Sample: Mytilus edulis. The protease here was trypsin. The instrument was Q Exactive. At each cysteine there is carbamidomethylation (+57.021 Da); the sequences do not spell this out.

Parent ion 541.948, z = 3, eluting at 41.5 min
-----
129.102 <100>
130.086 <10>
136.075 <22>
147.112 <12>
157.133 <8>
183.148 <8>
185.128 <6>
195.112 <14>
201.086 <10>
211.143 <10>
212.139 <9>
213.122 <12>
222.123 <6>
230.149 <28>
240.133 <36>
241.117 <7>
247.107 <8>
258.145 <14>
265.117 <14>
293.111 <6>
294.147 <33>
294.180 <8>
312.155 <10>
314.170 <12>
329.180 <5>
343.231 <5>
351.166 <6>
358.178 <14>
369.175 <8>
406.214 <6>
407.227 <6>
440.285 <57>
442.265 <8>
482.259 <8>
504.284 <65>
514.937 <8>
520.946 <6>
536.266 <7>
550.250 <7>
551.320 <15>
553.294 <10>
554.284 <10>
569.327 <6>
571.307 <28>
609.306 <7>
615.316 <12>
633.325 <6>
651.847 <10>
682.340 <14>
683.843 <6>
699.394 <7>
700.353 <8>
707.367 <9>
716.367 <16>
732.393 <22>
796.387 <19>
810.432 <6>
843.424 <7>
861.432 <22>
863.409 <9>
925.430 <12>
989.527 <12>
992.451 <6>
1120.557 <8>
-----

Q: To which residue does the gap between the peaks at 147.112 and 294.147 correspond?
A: The observed gap, 147.035, agrees with the residue mass of methionine (M) with oxidation, 147.035.

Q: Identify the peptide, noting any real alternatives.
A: {"KEALEKEYEPLM[+15.9949]K": "confident"}

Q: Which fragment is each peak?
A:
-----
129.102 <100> y1-H2O
130.086 <10> y1-NH3
136.075 <22> immonium Y
147.112 <12> y1
157.133 <8> int. AL-CO
183.148 <8> int. PL-CO
185.128 <6> int. AL
195.112 <14> ?
201.086 <10> int. EA
211.143 <10> int. PL
212.139 <9> ?
213.122 <12> b4-NH3^2
222.123 <6> ?
230.149 <28> a2
240.133 <36> b2-H2O
241.117 <7> b2-NH3
247.107 <8> ?
258.145 <14> b2
265.117 <14> int. EY-CO
293.111 <6> int. EY
294.147 <33> y2
294.180 <8> ?
312.155 <10> b3-NH3
314.170 <12> int. EAL
329.180 <5> b3
343.231 <5> y3-CH4SO
351.166 <6> ?
358.178 <14> int. PLM[+15.9949]
369.175 <8> ?
406.214 <6> b7-NH3^2
407.227 <6> y3
440.285 <57> y4-CH4SO
442.265 <8> b4
482.259 <8> ?
504.284 <65> y4
514.937 <8> ?
520.946 <6> ?
536.266 <7> prec-NH3^3
550.250 <7> int. EKEY
551.320 <15> ?
553.294 <10> b5-H2O
554.284 <10> b5-NH3
569.327 <6> y5-CH4SO
571.307 <28> b5
609.306 <7> b10^2
615.316 <12> y5-H2O
633.325 <6> y5
651.847 <10> y11-CH4SO^2
682.340 <14> ?
683.843 <6> y11^2
699.394 <7> b6
700.353 <8> ?
707.367 <9> ?
716.367 <16> ?
732.393 <22> y6-CH4SO
796.387 <19> y6
810.432 <6> b7-H2O
843.424 <7> ?
861.432 <22> y7-CH4SO
863.409 <9> ?
925.430 <12> y7
989.527 <12> y8-CH4SO
992.451 <6> ?
1120.557 <8> b9
-----

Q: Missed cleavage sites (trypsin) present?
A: Count: 2. Location: after K1 and K6.

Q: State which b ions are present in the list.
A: b2, b3, b4, b5, b6, b9 and b10.

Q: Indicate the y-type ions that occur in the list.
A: y1, y2, y3, y4, y5, y6, y7 and y11.